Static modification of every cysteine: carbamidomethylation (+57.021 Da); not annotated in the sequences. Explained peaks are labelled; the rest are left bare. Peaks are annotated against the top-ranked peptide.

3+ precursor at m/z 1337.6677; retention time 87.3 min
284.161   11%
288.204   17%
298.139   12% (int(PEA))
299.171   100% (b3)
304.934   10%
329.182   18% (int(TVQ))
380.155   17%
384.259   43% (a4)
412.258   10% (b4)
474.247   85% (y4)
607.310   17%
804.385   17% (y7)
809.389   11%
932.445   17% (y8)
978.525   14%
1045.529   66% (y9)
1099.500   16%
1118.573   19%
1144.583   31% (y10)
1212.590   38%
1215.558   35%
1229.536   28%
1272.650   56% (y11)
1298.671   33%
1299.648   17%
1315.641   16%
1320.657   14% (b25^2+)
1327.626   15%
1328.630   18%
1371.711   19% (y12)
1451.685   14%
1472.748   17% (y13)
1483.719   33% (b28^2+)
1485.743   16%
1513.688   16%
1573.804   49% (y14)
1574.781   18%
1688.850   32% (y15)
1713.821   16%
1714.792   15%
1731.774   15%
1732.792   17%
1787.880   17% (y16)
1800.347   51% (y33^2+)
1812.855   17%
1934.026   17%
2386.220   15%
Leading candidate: LQGIPEATISATCHFPDVQSAVDTTVQVLQCGIPMAR
Match probability: 90%
Mods: only the fixed ones
Formula: C172H280N48O56S3
Calculated mass: 4009.9700 Da
Error: +2.8 ppm
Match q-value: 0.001
Protein: Probable D-lactate dehydrogenase, mitochondrial (DPMN_171111, A0A9D4IDV7)
Protein positions: 225-261
Organism: Dreissena polymorpha
Precursor neutral mass: 4009.981 Da

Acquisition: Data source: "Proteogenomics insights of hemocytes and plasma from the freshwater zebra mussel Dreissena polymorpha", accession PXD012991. The biological material was derived from Dreissena polymorpha. The peptides come from proteins digested with trypsin. The mass spectrometer used for acquisition was Q Exactive.